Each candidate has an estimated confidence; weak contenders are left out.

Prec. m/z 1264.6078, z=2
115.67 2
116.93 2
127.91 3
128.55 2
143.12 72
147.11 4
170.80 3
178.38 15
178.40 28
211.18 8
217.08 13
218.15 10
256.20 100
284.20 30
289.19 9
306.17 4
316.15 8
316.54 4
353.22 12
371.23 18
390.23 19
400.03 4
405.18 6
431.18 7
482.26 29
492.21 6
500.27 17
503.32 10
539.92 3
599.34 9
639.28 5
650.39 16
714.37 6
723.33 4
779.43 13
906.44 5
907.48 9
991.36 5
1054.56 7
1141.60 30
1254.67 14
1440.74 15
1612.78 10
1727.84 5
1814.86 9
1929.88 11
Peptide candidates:
* (+57.02)-LISEVDSDGDGEISFQEFLTAAK - 70%
Labelled peaks:
143.12: a1
147.11: y1
217.08: int. SE
218.15: y2
256.20: a2
284.20: b2
289.19: y3
316.15: int. SEV
353.22: b3-H2O
371.23: b3
390.23: y4
405.18: int. FQE
431.18: int. SEVD
482.26: b4-H2O
492.21: int. SFQE
500.27: b4
503.32: y5
599.34: b5
650.39: y6
714.37: b6
779.43: y7
907.48: y8
1054.56: y9
1141.60: y10
1254.67: y11
1440.74: y13
1612.78: y15
1814.86: y17
1929.88: y18

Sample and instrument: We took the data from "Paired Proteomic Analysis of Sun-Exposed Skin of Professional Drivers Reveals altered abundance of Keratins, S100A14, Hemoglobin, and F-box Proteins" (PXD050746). Sampled organism(s): Homo sapiens. Facial skin collected by microdermabrasion-like sampling; bead-vortex lysis, RapiGest extraction, reduction, alkylation, trypsin digestion, desalting; nanoLC-MS/MS data-dependent acquisition on Orbitrap Fusion Lumos, label-free XIC quantitation in PatternLab V. Conditions of this sample: material: facial skin (microdermabrasion sample). Digestion enzyme: trypsin. Instrument = Orbitrap Fusion Lumos; fragmentation = HCD.